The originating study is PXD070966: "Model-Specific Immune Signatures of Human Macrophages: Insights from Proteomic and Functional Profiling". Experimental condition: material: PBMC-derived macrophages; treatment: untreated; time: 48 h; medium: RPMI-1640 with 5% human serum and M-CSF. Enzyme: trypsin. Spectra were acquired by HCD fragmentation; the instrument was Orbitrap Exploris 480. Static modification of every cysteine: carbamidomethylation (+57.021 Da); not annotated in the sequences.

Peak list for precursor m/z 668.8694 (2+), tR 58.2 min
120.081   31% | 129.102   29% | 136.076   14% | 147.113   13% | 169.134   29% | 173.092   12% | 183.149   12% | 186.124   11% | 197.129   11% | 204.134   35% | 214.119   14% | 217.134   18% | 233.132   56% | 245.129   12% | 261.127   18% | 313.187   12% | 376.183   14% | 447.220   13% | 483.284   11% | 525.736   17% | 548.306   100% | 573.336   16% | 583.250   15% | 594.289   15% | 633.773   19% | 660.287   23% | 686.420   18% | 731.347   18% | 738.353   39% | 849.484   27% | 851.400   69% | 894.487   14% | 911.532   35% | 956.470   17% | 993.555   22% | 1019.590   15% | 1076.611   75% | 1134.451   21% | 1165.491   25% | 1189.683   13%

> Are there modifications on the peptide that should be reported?
Yes, it is modified: oxidation on M1.

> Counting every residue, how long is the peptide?
The peptide has 12 residues.

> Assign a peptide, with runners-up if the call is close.
M(ox)IGGLYLGELVR, almost certain

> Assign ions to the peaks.
1076.611: y10
233.132: a2
849.484: y7
686.420: y6
261.127: b2
573.336: y5
1019.590: y9
136.076: Y immonium
197.129: b2-64

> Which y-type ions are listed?
y5, y6, y7, y9 and y10.

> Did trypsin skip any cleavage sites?
Zero.